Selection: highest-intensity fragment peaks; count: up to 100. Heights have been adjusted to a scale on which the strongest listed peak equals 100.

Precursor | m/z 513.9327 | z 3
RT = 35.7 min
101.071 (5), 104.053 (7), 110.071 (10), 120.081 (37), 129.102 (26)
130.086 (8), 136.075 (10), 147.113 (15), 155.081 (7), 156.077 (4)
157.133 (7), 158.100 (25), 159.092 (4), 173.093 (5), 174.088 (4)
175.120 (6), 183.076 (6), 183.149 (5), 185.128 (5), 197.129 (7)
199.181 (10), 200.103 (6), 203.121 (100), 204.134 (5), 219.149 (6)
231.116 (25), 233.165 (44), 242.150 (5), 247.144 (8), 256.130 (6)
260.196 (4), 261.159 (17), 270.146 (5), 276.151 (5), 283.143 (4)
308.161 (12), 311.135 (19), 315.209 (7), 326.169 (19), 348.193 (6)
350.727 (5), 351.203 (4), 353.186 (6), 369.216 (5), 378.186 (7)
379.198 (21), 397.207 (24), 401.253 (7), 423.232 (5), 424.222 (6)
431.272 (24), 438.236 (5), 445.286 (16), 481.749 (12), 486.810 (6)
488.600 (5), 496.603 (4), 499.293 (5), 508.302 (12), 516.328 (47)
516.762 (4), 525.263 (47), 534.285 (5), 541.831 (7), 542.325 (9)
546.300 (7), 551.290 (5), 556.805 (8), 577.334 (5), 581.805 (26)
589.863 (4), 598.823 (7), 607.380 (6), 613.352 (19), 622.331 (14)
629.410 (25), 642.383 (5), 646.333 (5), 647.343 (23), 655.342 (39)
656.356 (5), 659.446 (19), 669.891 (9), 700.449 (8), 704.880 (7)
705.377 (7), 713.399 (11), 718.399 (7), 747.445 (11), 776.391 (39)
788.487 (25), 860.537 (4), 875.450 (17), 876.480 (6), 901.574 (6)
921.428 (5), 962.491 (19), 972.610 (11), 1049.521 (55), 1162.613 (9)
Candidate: MVFLSSVETDQRK
How sure: almost certain, 99%
Competing matches: none
Modified residues: none | Precursor error: -0.0 ppm | Intensity explained: 50% | Bonds covered: 11 of 12 | Order not shown by the fragments: Q11-R12
Ion assignments: {"y(1)": 147.113, "y(3)": 431.272, "y(4)": 546.300, "y(5)": 647.343, "y(6)": 776.391, "y(7)": 875.450, "y(7)++": 438.236, "y(8)": 962.491, "y(8)++": 481.749, "y(9)": 1049.521, "y(9)++": 525.263, "y(10)": 1162.613, "y(10)++": 581.805, "y(11)++": 655.342, "y(12)++": 704.880, "b(2)": 231.116, "b(3)": 378.186, "y(1)-H2O": 129.102, "y(1)-NH3": 130.086, "y(11)-H2O++": 646.333, "a(2)": 203.121, "int(VF-CO)": 219.149, "int(FL-CO)": 233.165, "int(VF)": 247.144, "int(FL)": 261.159, "int(FLS)": 348.193, "Imm-Q": 101.071, "Imm-M": 104.053, "Imm-F": 120.081, "y(12)++ isotope": 705.377}

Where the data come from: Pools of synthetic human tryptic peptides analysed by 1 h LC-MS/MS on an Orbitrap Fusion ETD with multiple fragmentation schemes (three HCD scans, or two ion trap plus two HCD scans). The sample: run type: standard. Dissociation method: HCD. Sample: chemically synthesised peptides.